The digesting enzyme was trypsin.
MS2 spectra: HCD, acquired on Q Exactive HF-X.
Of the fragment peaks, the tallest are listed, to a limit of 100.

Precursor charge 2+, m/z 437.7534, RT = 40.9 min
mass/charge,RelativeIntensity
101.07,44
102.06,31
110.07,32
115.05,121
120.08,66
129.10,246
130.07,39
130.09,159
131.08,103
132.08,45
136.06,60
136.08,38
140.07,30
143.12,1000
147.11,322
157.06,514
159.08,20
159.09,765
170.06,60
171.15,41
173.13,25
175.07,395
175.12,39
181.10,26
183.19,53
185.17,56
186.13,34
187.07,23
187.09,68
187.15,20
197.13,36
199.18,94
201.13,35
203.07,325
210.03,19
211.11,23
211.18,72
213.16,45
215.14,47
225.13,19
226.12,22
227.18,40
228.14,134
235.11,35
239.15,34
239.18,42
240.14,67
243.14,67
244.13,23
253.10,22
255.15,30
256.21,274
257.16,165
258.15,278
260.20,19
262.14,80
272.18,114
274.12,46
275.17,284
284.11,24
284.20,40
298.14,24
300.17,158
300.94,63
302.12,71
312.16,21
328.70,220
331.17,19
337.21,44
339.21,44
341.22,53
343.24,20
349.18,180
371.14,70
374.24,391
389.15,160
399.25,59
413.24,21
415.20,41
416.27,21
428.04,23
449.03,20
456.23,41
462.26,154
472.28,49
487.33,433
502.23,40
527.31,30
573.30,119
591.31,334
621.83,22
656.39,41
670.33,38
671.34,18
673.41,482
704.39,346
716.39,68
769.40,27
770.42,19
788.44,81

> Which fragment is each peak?
ion	m/z
y1	147.11
y2	262.14
y4	462.26
y5	591.31
y6	704.39
b3	284.20
b4	413.24
y1-H2O	129.10
y1-NH3	130.09
y2-H2O	244.13
y5-H2O	573.30
a2	143.12
a3	256.21
imm E	102.06

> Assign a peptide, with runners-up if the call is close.
VAIETVDK
Match confidence: 98%
Alternatives: none
Probable co-eluting peptide: SDWLVQK, charge 2, m/z 438.24; its peaks: b2 203.07, y2 275.17, y3 374.24, b3 389.15, y4 487.33, b4 502.23, y5 673.41, y6 788.44